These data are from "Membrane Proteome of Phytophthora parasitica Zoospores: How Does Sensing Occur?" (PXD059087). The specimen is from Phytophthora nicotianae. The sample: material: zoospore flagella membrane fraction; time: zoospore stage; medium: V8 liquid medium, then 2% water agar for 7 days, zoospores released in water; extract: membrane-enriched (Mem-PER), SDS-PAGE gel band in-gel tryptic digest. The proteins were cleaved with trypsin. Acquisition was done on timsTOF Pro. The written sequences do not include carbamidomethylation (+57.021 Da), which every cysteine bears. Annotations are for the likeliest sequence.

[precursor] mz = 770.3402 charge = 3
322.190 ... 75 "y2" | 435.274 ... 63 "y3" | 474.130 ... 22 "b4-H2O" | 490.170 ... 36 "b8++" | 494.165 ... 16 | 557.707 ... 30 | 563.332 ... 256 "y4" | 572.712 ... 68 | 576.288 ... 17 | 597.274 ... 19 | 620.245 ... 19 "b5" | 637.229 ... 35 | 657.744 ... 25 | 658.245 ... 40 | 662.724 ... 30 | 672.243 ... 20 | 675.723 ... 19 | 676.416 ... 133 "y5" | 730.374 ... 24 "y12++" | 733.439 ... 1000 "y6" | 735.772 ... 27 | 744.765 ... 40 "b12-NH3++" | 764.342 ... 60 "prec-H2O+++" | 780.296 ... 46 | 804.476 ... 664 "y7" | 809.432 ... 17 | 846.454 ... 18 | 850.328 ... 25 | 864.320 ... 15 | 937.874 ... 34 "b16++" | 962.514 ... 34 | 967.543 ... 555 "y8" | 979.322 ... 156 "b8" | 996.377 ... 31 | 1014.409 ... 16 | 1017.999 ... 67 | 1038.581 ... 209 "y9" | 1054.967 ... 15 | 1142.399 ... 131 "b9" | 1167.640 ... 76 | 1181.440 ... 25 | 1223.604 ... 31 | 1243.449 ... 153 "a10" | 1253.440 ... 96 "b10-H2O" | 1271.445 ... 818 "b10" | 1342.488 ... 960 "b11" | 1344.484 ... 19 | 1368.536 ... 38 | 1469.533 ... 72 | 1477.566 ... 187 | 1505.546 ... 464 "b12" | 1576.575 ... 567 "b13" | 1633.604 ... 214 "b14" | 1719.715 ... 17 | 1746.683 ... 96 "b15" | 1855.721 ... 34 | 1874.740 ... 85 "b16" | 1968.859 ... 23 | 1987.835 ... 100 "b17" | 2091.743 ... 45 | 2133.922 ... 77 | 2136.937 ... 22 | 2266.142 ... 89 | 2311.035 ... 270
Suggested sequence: DCSEKN(+0.98)DEYEAYAGLQLFR
Reliability: probable, 95%
Modifications: deamidation on N6
Formula: C99H145N25O37S
Precursor error: +1.5 ppm
Intensity explained: 81%
Bonds covered: 12 of 18
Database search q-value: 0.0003
Measured neutral mass: 2307.999 Da
Residues the ladder does not order: D1-K5, N6-D7, F18-R19